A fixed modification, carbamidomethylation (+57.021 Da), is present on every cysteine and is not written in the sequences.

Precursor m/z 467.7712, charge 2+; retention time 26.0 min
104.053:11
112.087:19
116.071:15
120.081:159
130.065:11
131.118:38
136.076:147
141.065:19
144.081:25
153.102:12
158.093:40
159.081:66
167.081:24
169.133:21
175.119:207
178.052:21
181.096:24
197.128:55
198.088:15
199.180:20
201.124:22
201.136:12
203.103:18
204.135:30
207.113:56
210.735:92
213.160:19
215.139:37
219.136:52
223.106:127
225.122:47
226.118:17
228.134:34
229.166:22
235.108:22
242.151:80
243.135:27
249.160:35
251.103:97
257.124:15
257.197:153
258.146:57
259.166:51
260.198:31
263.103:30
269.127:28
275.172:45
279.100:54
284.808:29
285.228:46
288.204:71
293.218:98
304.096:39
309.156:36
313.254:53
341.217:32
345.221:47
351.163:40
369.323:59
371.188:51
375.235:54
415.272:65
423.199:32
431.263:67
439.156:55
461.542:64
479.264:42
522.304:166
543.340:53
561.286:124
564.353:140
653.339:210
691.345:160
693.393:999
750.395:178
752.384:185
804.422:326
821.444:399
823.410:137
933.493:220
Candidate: LQELYLR
P(correct): 99%
Chemical formula: C43H71N11O12
Mass error: -0.6 ppm
Share of listed intensity explained: 32%
Bond coverage: 4 of 6
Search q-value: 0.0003
Precursor neutral mass: 933.528 Da
Residues whose order the peaks leave open: L1-Q2, L4-Y5
Assignments:
y1	175.119
y2	288.204
y4	564.353
y5	693.393
b2	242.151
y1-NH3	158.093
y6-NH3	804.422
b2-NH3	225.122
imm. R-NH3	112.087
imm. Y	136.076

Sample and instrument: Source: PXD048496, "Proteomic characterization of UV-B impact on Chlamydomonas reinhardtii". Sample organism: Chlamydomonas reinhardtii. The sample: material: cells, membrane-enriched pellet; treatment: UV-B; time: 16 h; medium: High Salt Medium. enzyme=trypsin. MS instrument: Q Exactive HF.